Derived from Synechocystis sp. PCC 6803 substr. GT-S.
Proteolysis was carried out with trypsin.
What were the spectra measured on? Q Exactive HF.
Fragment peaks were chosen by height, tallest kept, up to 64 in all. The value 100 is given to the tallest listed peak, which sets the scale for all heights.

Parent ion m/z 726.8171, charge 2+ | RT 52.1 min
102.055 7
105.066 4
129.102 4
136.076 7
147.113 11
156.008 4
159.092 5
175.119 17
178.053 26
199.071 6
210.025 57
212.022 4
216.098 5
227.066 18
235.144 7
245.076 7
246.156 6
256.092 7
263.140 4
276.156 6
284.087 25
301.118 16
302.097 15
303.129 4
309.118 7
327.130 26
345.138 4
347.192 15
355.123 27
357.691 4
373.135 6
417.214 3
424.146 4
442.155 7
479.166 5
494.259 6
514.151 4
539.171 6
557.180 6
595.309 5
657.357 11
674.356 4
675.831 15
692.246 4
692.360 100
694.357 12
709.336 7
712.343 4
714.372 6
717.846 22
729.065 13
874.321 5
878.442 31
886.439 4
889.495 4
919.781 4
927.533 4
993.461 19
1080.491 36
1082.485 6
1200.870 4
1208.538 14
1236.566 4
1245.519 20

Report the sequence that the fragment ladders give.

For the precursor at m/z 726.8171 in charge state 2+, the neutral mass is 1451.620 Da.

Series: y; read from: C-terminus; start: water plus a proton (19.018):
y1 147.113: +128.095 = K
y2 276.156: +129.043 = E
y3 347.192: +71.036 = A
y4 494.259: +147.067 = F
y5 595.309: +101.050 = T
y6 692.360: +97.051 = P
y7 878.442: +186.082 = W
y8 993.461: +115.019 = D
y9 1080.491: +87.030 = S
y(n) 1208.538: +128.047 = a gap, perhaps Q, or A + G
MH+ - last y ion: 244.09 = a gap, perhaps D + E, or M(+15.99) + P

We read the b series from the N-terminus, starting from a proton (1.007):
b2 245.076: +244.069 = a gap, perhaps D + E, or M(+15.99) + P
b3 302.097: +57.021 = G
b4 373.135: +71.038 = A

Result: [gap 244.069]GASDWPTFAEK, incomplete where a mass is shown.

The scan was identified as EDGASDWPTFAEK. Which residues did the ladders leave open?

ED accounts for the 244.069 gap (calc. 244.070).
Calculated mass 1451.620 Da; observed 1451.620 Da.

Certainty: confident
Marked peaks:
y1 +K	147.113
y2 +E	276.156
y3 +A	347.192
y4 +F	494.259
y5 +T	595.309
y6 +P	692.360
y7 +W	878.442
y8 +D	993.461
y9 +S	1080.491
y11 +GA	1208.538
b2 +ED	245.076
b3 +G	302.097
b4 +A	373.135
y1-H2O	129.102
y6-H2O	674.356
b2-H2O	227.066
b3-H2O	284.087
b4-H2O	355.123
b5-H2O	442.155
b6-H2O	557.180
a1	102.055
a4	345.138
GAS internal	216.098
PTFA internal	417.214
imm W	159.092